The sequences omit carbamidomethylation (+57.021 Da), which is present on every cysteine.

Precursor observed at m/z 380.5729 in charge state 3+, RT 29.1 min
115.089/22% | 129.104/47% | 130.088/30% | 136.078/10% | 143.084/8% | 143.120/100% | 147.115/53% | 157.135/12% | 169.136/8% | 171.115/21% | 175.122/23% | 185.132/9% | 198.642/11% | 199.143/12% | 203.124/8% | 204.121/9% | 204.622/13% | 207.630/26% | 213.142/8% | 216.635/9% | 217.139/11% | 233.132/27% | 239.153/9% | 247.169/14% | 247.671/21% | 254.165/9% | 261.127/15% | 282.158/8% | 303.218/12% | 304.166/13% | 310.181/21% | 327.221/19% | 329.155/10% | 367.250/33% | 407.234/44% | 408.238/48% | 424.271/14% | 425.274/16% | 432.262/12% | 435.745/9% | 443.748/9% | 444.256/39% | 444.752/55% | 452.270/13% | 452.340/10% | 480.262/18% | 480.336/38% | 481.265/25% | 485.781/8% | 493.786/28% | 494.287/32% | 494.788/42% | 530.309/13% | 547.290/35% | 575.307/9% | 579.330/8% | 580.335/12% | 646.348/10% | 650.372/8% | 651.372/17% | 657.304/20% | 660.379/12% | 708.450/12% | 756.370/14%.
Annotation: 175.12 (y(1)); 207.63 (y(3)-H2O 2+); 216.64 (y(3) 2+); 254.17 (b(2)); 303.22 (y(2)); 367.25 (b(3)); 432.26 (y(3)); 452.34 (a(4)); 480.34 (b(4)); 547.29 (y(4)); 660.38 (y(5)); 708.45 (b(6))
Best hit: RPILIDEKR, 65% or RPIIIDEKR, 35%
Leucine and isoleucine cannot be told apart here.
Neutral mass: 1138.697 Da

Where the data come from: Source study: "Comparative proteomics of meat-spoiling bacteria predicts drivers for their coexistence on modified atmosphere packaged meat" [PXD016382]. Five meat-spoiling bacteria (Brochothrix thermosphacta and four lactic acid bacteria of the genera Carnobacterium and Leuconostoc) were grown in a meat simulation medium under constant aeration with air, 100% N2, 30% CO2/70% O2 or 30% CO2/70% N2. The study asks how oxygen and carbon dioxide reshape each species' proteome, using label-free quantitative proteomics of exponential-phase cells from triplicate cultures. Conditions of this sample: material: bacterial cells; medium: meat simulation medium; time: exponential growth phase. Proteins were cut into peptides with trypsin. Spectra were acquired by HCD fragmentation; the instrument was Q Exactive HF-X.